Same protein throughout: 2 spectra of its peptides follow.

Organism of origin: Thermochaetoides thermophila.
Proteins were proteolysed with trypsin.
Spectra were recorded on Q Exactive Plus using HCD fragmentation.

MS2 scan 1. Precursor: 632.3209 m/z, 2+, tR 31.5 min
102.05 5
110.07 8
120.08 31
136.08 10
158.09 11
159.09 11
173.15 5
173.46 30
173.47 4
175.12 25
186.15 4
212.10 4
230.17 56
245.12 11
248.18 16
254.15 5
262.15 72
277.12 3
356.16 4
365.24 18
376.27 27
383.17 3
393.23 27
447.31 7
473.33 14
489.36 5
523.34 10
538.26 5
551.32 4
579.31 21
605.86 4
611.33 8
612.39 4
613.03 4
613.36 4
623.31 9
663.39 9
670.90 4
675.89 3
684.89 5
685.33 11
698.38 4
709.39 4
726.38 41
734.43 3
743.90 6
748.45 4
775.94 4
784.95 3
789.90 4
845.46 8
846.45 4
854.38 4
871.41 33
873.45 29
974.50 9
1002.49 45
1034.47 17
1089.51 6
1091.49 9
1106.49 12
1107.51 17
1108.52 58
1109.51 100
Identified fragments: 102.05 (imm. E), 120.08 (imm. F), 136.08 (imm. Y), 158.09 (y1-NH3), 159.09 (imm. W), 175.12 (y1), 230.17 (tag ion), 245.12 (y2-NH3), 262.15 (y2), 277.12 (int. FE), 365.24 (a1), 393.23 (b1), 538.26 (y4), 551.32 (a2), 579.31 (b2), 623.31 (prec-H2O^2), 685.33 (y5), 698.38 (a3), 726.38 (b3), 854.38 (y6-NH3), 871.41 (y6), 873.45 (b4), 974.50 (a5), 1002.49 (b5), 1089.51 (b6)
Likeliest peptide: [TMT6plex]-YWFFESR
Assignment confidence: 0.99

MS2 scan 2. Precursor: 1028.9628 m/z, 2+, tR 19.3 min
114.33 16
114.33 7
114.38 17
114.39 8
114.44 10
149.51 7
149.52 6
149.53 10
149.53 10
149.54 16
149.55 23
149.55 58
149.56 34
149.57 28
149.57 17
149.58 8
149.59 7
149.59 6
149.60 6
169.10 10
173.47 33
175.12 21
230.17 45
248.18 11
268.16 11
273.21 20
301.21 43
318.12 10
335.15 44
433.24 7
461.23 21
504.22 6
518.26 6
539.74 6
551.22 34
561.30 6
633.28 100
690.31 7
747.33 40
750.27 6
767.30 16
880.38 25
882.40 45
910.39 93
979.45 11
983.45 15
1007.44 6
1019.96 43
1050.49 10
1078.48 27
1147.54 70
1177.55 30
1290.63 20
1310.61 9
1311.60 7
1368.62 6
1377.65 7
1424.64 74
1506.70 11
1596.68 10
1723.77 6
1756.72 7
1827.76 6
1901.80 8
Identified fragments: 169.10 (int. PA), 175.12 (y1), 230.17 (tag ion), 268.16 (int. PAV), 273.21 (a1), 301.21 (b1), 318.12 (y2-NH3), 335.15 (y2), 433.24 (a2), 461.23 (b2), 518.26 (b3), 551.22 (y4), 633.28 (b4), 690.31 (b5), 747.33 (b6), 750.27 (y6-NH3), 767.30 (y6), 880.38 (y7), 882.40 (a7), 910.39 (b7), 979.45 (y8), 1007.44 (b8), 1019.96 (prec-H2O^2), 1050.49 (y9), 1078.48 (b9), 1147.54 (y10), 1177.55 (b10), 1290.63 (b11), 1310.61 (y11), 1377.65 (b12), 1424.64 (y13), 1506.70 (b13), 1596.68 (y15), 1756.72 (y16)
Likeliest peptide: [TMT6plex]-AC[Carbamidomethyl]GDGGYPAVLSESEC[Carbamidomethyl]R
Assignment confidence: 0.99

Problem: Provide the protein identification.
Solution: Carboxypeptidase (CTHT_0026440, G0S6J5, Chaetomium thermophilum).

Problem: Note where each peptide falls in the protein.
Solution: YWFFESR (167-173), ACGDGGYPAVLSESECR (324-340).

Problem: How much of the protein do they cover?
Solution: 4%, that is 24 of 554 residues.